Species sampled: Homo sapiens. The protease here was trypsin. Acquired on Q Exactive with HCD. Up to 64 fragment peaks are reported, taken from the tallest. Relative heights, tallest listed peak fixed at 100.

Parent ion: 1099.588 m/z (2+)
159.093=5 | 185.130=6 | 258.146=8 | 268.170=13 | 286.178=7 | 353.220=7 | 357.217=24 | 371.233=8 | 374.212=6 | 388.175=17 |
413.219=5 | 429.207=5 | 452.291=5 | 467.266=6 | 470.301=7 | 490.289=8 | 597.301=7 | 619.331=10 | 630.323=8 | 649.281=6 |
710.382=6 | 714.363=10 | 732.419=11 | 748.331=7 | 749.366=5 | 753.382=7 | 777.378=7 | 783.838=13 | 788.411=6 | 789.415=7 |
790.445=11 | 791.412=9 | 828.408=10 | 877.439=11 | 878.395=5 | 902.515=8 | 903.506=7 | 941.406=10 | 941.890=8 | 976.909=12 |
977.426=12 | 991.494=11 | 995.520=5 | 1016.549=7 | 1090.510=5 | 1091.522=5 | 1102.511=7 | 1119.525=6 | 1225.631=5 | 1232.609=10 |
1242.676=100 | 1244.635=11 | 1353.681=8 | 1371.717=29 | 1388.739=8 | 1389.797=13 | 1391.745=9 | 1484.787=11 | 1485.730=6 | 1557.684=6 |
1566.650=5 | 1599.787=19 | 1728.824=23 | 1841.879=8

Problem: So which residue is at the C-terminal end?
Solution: Lysine, symbol K.

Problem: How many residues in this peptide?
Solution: The peptide is 20 residues long.

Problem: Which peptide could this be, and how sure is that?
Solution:
1. VSVAIEDLEPENGILELETK (0.99)

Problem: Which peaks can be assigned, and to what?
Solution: [(185.130, "int AI"), (258.146, "int SVA"), (268.170, "b3-H2O"), (286.178, "b3"), (357.217, "b4"), (371.233, "int SVAI"), (452.291, "b5-H2O"), (470.301, "b5"), (490.289, "y4"), (619.331, "y5"), (714.363, "b7"), (732.419, "y6"), (791.412, "y14-H2O^2+"), (902.515, "y8"), (1016.549, "y9"), (1225.631, "y11-NH3"), (1242.676, "y11"), (1353.681, "y12-H2O"), (1371.717, "y12"), (1484.787, "y13"), (1599.787, "y14"), (1728.824, "y15")]